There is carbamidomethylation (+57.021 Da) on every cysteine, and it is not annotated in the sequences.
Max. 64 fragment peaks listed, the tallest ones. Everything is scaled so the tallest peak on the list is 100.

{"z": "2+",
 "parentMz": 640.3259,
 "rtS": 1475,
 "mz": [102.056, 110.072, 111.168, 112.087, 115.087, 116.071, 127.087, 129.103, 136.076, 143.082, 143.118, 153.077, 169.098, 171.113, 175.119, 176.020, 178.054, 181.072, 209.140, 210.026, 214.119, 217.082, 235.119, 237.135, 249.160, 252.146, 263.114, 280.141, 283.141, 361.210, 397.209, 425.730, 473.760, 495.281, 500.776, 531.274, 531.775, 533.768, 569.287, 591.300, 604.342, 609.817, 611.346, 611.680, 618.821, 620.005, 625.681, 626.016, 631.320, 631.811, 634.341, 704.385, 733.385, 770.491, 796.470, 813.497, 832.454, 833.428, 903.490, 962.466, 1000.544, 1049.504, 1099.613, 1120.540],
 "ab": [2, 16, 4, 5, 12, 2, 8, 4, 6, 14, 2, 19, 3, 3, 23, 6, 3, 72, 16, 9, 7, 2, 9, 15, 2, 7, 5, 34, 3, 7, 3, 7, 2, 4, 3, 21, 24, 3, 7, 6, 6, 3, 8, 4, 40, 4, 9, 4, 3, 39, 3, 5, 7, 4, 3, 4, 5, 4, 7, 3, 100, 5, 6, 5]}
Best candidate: [+43.0058]-VASEEINYRR (fairly confident, 90%)
Modified residues: carbamylation on the N-terminus; Error: +4.4 ppm; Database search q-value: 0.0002; From protein: Similar to maltooligosyl trehalose synthase treY (treY, A0A0S4KWW6); Residues: 321-330; Protein's organism: Candidatus Nitrospira; Measured neutral mass: 1278.637 Da; Order not fixed by the main ion series: S3-E4, I6-R9
Identified fragments: 102.056 -> Imm-E, 112.087 -> Imm-R-NH3, 115.087 -> a1, 136.076 -> Imm-Y, 143.082 -> b1, 175.119 -> y1, 214.119 -> b2, 283.141 -> b3-H2O, 361.210 -> y5²⁺, 425.730 -> y6²⁺, 533.768 -> y8²⁺, 569.287 -> y9²⁺, 591.300 -> y4-NH3, 631.320 -> precursor-H2O²⁺, 631.811 -> precursor-NH3²⁺, 704.385 -> y5-NH3, 833.428 -> y6-NH3, 962.466 -> y7-NH3, 1049.504 -> y8-NH3, 1120.540 -> y9-NH3

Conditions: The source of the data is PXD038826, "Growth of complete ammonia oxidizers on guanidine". The sample comes from Candidatus Nitrospira inopinata. Proteins were proteolysed with trypsin. Fragment spectra were generated by HCD and measured on Q Exactive HF.